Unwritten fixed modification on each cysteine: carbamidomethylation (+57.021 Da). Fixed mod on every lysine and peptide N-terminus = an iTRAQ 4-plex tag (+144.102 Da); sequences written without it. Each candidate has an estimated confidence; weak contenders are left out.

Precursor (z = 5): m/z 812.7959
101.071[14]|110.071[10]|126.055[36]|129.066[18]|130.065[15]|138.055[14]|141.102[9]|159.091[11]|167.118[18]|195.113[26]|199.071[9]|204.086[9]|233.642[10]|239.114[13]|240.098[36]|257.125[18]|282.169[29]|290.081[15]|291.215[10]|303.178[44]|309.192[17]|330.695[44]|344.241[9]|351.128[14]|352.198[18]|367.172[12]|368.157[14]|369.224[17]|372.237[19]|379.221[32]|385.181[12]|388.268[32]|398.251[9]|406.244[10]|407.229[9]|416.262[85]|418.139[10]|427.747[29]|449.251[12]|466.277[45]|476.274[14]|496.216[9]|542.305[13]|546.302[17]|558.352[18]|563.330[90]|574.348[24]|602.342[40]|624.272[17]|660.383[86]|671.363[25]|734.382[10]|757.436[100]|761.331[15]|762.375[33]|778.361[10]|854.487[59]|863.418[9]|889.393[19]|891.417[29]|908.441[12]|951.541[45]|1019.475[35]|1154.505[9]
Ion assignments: 101.071: Q immonium | 110.071: H immonium | 159.091: W immonium | 167.118: internal PP-CO | 195.113: internal PP | 233.642: y(4)²⁺ | 257.125: internal QQ | 282.169: y(5)²⁺ | 290.081: internal CE | 303.178: b(2) | 330.695: y(6)²⁺ | 352.198: y(3)-NH3 | 369.224: y(3) | 379.221: y(7)²⁺ | 385.181: internal QQQ | 388.268: a(3) | 398.251: b(3)-H2O | 416.262: b(3) | 418.139: internal CEQ | 427.747: y(8)²⁺ | 449.251: y(4)-NH3 | 466.277: y(4) | 476.274: y(9)²⁺ | 496.216: internal PSSSH | 546.302: y(5)-NH3 | 563.330: y(5) | 574.348: a(4) | 602.342: b(4) | 624.272: internal PSSSHQ | 660.383: y(6) | 734.382: a(5) | 757.436: y(7) | 762.375: b(5) | 854.487: y(8) | 863.418: a(6) | 891.417: b(6) | 951.541: y(9) | 1019.475: b(7)
Candidate peptides:
1) GTIWCEQPAPSSSHQHQHQQQQQQQPPPPPPPPR (good)
Formula: C173[13C]3H263N56[15N]O53S
Theoretical neutral mass: 4058.9428 Da
Backbone bonds with an ion: 13 of 33
Protein match: Testis specific basic protein (Tsbp1, Q3V0M8)
Location: 247-280
Taxon: Mus musculus
Precursor neutral mass: 4058.943 Da
Order taken from the database: G1-T2, P8-Q25, P32-R34

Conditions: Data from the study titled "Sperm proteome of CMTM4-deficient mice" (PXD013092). The biological source of the sample is Mus musculus. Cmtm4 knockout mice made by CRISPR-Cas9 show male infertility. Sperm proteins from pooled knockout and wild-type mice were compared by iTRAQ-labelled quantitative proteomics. Recorded for this sample: material: sperm; itraq mix: Cmtm4 knockout and wild type. The digestion used trypsin. Mass spectrometer used: Q Exactive.